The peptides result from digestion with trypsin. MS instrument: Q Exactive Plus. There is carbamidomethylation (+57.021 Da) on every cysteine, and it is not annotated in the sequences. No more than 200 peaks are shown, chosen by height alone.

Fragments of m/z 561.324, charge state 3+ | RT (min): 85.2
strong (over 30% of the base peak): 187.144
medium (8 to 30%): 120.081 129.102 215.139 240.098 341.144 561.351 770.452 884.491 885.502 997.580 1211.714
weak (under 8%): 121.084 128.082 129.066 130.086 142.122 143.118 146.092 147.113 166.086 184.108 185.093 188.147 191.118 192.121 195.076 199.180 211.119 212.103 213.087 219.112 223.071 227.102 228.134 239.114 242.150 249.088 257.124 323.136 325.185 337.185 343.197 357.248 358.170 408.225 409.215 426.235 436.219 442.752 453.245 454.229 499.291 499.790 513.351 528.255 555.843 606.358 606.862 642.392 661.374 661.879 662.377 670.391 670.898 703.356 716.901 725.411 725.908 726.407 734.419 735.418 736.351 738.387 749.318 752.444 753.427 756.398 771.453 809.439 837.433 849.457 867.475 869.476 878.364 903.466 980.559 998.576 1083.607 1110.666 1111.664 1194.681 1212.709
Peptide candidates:
#1 TLQQTLLNQERPIK, probability 0.99
Formula: C73H128N22O23
Bonds covered: 11 of 13
Neutral mass: 1680.950 Da
Peptide ends: one end was not made by the enzyme
Assignments: 187.144 is a_2+, 884.491 is y_7+, 129.102 is y_1-H2O+, 997.580 is y_8+, 215.139 is b_2+, 1211.714 is y_10+, 770.452 is y_6+, 885.502 is y_7+ isotope, 998.576 is y_8+ isotope, 1110.666 is y_9+, 513.351 is y_4+, 130.086 is y_1-NH3+, 188.147 is a_2+ isotope, 725.908 is y_12-NH3++, 642.392 is y_5+, 147.113 is y_1+, 867.475 is y_7-NH3+, 357.248 is y_3+, 454.229 is b_4-NH3+, 734.419 is y_12++, 726.407 is y_12-NH3++ isotope, 257.124 is QQ internal, 725.411 is y_12-H2O++, 661.879 is y_11-NH3++, 606.358 is y_10++, 1212.709 is y_10+ isotope, 661.374 is y_11-H2O++, 343.197 is b_3+, 753.427 is y_6-NH3+, 662.377 is y_11-NH3++ isotope, 499.291 is y_8++, 325.185 is b_3-H2O+, 442.752 is y_7++, 606.862 is y_10++ isotope, 1111.664 is y_9+ isotope, 670.391 is y_11++, 453.245 is b_4-H2O+, 771.453 is y_6+ isotope, 358.170 is QQT internal, 1194.681 is y_10-NH3+, 242.150 is LQ internal, 528.255 is NQER internal, 555.843 is y_9++, 499.790 is y_8++ isotope, 980.559 is y_8-NH3+, 752.444 is y_6-H2O+, 670.898 is y_11++ isotope, 228.134 is LN internal